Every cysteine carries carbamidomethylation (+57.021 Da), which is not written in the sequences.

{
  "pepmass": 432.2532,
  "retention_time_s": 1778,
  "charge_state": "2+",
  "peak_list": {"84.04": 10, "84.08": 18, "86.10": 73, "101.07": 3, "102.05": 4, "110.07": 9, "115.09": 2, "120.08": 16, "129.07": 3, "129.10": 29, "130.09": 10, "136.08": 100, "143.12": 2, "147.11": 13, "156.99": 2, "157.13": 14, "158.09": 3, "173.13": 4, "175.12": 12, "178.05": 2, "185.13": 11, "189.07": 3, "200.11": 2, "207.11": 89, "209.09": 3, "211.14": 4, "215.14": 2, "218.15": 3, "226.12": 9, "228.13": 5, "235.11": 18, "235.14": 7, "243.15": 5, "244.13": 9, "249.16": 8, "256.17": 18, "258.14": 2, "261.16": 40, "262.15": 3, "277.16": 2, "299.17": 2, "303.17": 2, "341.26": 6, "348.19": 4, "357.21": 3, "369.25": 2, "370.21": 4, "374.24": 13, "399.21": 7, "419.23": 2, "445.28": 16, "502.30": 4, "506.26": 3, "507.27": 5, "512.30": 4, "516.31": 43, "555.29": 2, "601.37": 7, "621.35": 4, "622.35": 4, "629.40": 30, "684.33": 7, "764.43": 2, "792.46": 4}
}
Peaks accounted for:
147.11 → y1 +K
261.16 → y2 +N
374.24 → y3 +I
445.28 → y4 +A
516.31 → y5 +A
629.40 → y6 +I
792.46 → y7 +Y
235.11 → b2 +AY
348.19 → b3 +I
419.23 → b4 +A
129.10 → y1-H2O
130.09 → y1-NH3
243.15 → y2-H2O
244.13 → y2-NH3
357.21 → y3-NH3
207.11 → a2
157.13 → internal IA-CO
185.13 → internal IA
228.13 → internal IN
256.17 → internal IAA
299.17 → internal AIN
369.25 → internal IAAI
370.21 → internal AAIN
84.08 → immonium K-NH3
86.10 → immonium L/I
136.08 → immonium Y
Call: AYIAAINK [firm]
PTMs: none
Molecular formula: C40H66N10O11
Theoretical neutral mass: 862.4913 Da
Precursor mass error: +0.7 ppm
Intensity explained: 76%
Bonds covered: 7 of 7
From protein: 2-isopropylmalate synthase (KIW84_066511, A0A9D5ABN5)
Residues: 592-599
Precursor neutral mass: 862.492 Da

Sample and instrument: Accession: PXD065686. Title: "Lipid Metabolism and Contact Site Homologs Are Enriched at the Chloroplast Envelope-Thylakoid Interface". The origin of the sample is Lathyrus oleraceus. Sample details: material: chloroplast membrane fraction; extract: sucrose gradient membrane fraction, in-gel tryptic digest. Digestion of the proteins employed trypsin. Spectra from Orbitrap Eclipse.